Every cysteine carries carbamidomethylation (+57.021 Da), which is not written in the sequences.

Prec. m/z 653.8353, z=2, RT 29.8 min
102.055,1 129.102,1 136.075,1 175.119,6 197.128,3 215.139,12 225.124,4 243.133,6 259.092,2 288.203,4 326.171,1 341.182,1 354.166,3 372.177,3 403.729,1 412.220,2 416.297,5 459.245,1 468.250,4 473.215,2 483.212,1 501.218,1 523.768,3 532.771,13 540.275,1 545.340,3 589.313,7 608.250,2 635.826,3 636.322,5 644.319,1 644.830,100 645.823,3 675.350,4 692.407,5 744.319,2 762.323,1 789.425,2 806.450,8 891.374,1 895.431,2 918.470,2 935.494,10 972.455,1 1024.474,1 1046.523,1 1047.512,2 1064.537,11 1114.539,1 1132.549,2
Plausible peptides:
#1 ELEENFEKLR, 99%
Theoretical neutral mass: 1305.6565 Da
Mass error: -0.3 ppm
Share of listed intensity explained: 87%
Cleavages seen: 9 of 9
Precursor neutral mass: 1305.656 Da
Stretches of unproven order: none
Assignments: 175.119: y1 | 288.203: y2 | 416.297: y3 | 545.340: y4 | 692.407: y5 | 806.450: y6 | 403.729: y6^2 | 935.494: y7 | 468.250: y7^2 | 1064.537: y8 | 532.771: y8^2 | 589.313: y9^2 | 243.133: b2 | 372.177: b3 | 501.218: b4 | 762.323: b6 | 891.374: b7 | 1132.549: b9 | 789.425: y6-NH3 | 918.470: y7-NH3 | 459.245: y7-H2O^2 | 1046.523: y8-H2O | 1047.512: y8-NH3 | 523.768: y8-H2O^2 | 225.124: b2-H2O | 354.166: b3-H2O | 483.212: b4-H2O | 744.319: b6-H2O | 1114.539: b9-H2O | 102.055: a1 | 215.139: a2 | 644.830: parent-H2O^2 | 259.092: int(EE)

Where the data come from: Sample conditions: run type: standard. MS/MS fragmentation: HCD. Source: synthetic peptides.